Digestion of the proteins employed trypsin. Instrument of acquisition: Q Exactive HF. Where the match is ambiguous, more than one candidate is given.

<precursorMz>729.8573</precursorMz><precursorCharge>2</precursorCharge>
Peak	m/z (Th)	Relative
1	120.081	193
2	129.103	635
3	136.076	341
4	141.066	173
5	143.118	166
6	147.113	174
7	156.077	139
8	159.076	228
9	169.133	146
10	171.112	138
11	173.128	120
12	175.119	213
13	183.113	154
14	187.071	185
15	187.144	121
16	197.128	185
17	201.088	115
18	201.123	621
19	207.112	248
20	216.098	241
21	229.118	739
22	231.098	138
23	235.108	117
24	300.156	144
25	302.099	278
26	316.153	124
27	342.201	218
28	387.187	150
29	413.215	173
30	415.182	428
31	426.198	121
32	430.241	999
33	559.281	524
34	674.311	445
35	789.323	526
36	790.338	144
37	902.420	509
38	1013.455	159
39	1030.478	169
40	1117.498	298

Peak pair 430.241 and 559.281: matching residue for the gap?
The step is 129.040; glutamate (E) has residue mass 129.043 and matches it.

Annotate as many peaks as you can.
175.119 -> y1 +R; 430.241 -> y4 +PAS; 559.281 -> y5 +E; 674.311 -> y6 +D; 902.420 -> y8 +LD; 1030.478 -> y9 +Q; 1117.498 -> y10 +S; 229.118 -> b2 +LD; 342.201 -> b3 +L; 413.215 -> y4-NH3; 1013.455 -> y9-NH3; 201.123 -> a2; 141.066 -> int AS-H2O; 159.076 -> int AS; 216.098 -> int SQ

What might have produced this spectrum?
LDLSQLDDEPASR (confident, 99%)

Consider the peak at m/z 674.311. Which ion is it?
What appears at m/z 674.311 is y6, namely the last 6 residues (DEPASR), charge 1+.

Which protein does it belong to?
Coiled-coil domain-containing protein 124 homolog (ALT_7747, A0AAN5YJ04, Aspergillus lentulus), residues 100 to 112 (shared; other genes: 3).